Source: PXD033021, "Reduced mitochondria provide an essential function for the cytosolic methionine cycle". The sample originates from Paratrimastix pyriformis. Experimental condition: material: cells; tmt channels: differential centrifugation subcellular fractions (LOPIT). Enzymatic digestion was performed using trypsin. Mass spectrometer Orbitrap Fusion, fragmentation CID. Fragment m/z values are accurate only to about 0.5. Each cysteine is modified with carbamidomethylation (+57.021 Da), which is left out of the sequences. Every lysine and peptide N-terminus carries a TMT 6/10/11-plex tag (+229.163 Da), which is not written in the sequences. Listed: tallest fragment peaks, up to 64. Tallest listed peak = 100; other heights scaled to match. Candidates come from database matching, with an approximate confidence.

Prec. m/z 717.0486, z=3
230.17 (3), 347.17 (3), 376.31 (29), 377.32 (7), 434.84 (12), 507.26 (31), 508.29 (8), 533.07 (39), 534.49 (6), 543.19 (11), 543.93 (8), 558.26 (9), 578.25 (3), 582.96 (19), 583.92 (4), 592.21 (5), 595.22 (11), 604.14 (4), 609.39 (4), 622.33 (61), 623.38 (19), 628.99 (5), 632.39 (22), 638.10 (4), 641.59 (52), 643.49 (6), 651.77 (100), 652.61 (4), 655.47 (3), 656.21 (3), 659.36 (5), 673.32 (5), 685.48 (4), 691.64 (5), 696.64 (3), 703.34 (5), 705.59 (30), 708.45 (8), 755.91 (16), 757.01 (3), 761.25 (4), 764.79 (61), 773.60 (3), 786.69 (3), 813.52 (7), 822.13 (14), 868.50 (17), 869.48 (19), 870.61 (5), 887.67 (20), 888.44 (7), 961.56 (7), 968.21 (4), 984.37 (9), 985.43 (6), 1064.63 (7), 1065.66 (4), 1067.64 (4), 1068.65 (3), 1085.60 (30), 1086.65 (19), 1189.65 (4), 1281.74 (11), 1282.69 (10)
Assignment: YSEFLDTPVFVN(deam)MK
Estimated confidence: confident, 99%
PTMs: deamidation on N12
Calculated monoisotopic mass: 2148.1219 Da
Protein match: Endoplasmin (PAPYR_2601, A0ABQ8UPP2)
Organism: Paratrimastix pyriformis
Precursor neutral mass: 2148.124 Da
Order not shown by the fragments: Y1-E3, F4-L5, P8-V9, F10-V11
Peak annotations: y1+ at 376.31, y1+ isotope at 377.32, y5++ at 434.84, y2+ at 507.26, y2+ isotope at 508.29, y7++ at 533.07, b7++ at 543.19, b8-H2O++ at 582.96, b3+ at 609.39, y3+ at 622.33, y3+ isotope at 623.38, b9++ at 641.59, y4-H2O+ at 703.34, b11++ at 764.79, b12++ at 822.13, y5+ at 868.50, b5+ at 869.48, b5+ isotope at 870.61, b13++ at 887.67, b6+ at 984.37, b6+ isotope at 985.43, y7+ at 1064.63, y7+ isotope at 1065.66, b7-H2O+ at 1067.64, b7-H2O+ isotope at 1068.65, b7+ at 1085.60, b7+ isotope at 1086.65, b9+ at 1281.74, b9+ isotope at 1282.69